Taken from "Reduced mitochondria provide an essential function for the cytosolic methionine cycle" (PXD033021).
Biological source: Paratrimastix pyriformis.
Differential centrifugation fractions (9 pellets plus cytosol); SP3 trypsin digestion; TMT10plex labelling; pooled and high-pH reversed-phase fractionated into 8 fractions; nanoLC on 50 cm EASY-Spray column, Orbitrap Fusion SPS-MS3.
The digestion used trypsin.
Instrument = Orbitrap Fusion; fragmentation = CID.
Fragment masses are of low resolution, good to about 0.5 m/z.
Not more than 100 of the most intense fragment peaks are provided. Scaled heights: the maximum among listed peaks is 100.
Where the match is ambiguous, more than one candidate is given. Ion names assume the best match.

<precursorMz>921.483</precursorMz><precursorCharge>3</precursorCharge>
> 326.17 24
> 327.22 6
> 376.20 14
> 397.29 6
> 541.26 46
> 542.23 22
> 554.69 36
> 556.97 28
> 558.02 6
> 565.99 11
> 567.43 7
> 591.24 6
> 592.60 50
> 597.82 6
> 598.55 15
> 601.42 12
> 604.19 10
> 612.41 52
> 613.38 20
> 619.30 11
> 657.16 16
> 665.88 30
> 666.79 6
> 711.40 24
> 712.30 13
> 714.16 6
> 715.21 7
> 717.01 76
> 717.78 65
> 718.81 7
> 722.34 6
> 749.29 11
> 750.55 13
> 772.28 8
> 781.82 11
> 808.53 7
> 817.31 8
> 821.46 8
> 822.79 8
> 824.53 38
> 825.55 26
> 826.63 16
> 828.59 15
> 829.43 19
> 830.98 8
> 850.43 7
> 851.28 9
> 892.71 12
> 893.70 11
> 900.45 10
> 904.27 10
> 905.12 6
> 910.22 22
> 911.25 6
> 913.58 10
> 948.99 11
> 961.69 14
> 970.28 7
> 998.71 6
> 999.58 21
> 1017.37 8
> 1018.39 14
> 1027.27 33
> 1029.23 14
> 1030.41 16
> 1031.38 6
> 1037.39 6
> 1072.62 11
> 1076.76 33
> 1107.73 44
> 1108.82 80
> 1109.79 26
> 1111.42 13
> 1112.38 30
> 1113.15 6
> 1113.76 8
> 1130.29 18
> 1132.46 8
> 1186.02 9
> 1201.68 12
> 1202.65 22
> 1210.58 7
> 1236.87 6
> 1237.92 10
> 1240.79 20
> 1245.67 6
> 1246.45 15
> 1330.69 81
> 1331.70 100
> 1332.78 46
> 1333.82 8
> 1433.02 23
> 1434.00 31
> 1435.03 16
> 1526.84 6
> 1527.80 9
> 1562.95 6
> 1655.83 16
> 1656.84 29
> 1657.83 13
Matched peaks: 541.26 is y5, 612.41 is y6 +A, 711.40 is y7 +V, 824.53 is y8 +I, 1107.73 is y11 +PSV, 554.69 is y11 2+, 1236.87 is y12 +E, 619.30 is y12 2+, 1433.02 is y14 +PV, 717.01 is y14 2+, 781.82 is y15 2+ +E, 817.31 is y16 2+ +A, 1202.65 is y23 2+, 829.43 is b5, 900.45 is b6 +A, 1201.68 is b9 +ETA, 1330.69 is b10 +E, 665.88 is b10 2+, 1526.84 is b12 +PV, 1655.83 is b13 +E, 828.59 is b13 2+, 970.28 is b16 2+ +PSV, 567.43 is b3-H2O, 542.23 is y5 M+1, 613.38 is y6 M+1, 712.30 is y7 M+1, 825.55 is y8 M+1
Candidate peptides:
- [+229.1629]-EPEEDAETAEPVEPSVIVAPVAVR | 99%
Mods: a TMT 6/10/11-plex tag on the N-terminus; Matched intensity: 36%; Bonds covered: 12 of 23; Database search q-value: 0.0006; Source protein: Eukaryotic translation initiation factor 5 (PAPYR_3947, A0ABQ8UN48); Measured neutral mass: 2761.427 Da